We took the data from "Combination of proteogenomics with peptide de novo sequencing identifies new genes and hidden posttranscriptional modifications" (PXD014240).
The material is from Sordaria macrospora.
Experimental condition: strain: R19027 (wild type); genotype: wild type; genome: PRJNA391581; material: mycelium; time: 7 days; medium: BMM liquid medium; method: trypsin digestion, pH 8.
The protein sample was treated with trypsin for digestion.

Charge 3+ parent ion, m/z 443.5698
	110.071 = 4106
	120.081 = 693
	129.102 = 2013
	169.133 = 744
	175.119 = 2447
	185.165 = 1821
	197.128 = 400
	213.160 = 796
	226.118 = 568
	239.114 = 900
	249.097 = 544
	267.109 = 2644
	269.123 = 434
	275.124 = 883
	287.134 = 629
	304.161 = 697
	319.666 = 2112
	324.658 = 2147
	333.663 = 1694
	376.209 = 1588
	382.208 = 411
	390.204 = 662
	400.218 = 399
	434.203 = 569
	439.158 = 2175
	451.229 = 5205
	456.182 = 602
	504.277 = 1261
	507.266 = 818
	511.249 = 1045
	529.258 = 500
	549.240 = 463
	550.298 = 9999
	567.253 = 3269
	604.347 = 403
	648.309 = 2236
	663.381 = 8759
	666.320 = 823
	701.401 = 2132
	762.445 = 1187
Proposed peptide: HEGDKVIVFER - high, 99%
Chemical formula: C59H93N17O18
Explained intensity: 80%
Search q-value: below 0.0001
Organism: Sordaria macrospora
Measured neutral mass: 1327.688 Da
Explained peaks: 175.119 is y1, 304.161 is y2, 451.229 is y3, 226.118 is y3 2+, 550.298 is y4, 663.381 is y5, 762.445 is y6, 267.109 is b2, 439.158 is b4, 567.253 is b5, 666.320 is b6, 333.663 is b6 2+, 390.204 is b7 2+, 287.134 is y2-NH3, 434.203 is y3-NH3, 249.097 is b2-H2O, 549.240 is b5-H2O, 275.124 is b5-H2O 2+, 648.309 is b6-H2O, 324.658 is b6-H2O 2+, 239.114 is a2, 185.165 is int VI-CO, 213.160 is int VI, 400.218 is int GDKV, 110.071 is H immonium, 120.081 is F immonium